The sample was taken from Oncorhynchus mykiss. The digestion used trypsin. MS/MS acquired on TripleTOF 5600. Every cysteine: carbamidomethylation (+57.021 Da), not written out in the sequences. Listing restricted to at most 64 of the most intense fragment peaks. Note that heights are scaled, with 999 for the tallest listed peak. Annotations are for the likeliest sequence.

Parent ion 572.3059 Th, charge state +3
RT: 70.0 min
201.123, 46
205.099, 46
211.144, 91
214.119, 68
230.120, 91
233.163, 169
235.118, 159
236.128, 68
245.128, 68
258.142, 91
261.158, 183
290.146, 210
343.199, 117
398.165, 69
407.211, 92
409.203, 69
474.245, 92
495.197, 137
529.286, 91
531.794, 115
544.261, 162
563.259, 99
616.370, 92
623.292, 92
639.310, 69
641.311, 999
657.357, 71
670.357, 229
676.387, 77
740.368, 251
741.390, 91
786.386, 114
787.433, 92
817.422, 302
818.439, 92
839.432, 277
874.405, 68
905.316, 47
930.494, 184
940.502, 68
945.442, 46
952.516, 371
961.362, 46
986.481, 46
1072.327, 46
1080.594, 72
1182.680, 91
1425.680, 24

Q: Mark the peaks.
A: 544.261 -> y(4), 641.311 -> y(5), 740.368 -> y(6), 839.432 -> y(7), 952.516 -> y(8), 1080.594 -> y(9), 290.146 -> b(3), 258.142 -> y(2)-H2O, 623.292 -> y(5)-H2O, 531.794 -> y(9)-H2O++, 233.163 -> int. FL-CO, 235.118 -> int. PH, 245.128 -> int. LM, 261.158 -> int. FL, 495.197 -> int. PHME

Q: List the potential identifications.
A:
- AAFLMTQLVVPHMEK (prob. 99%)

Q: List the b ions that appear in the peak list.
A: b3.

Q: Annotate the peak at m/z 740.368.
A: At m/z 740.368 the ion is y(6), which denotes the last 6 residues (VPHMEK), charge 1+.

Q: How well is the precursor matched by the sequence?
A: A theoretical m/z of 572.3055 puts the error at +0.7 ppm.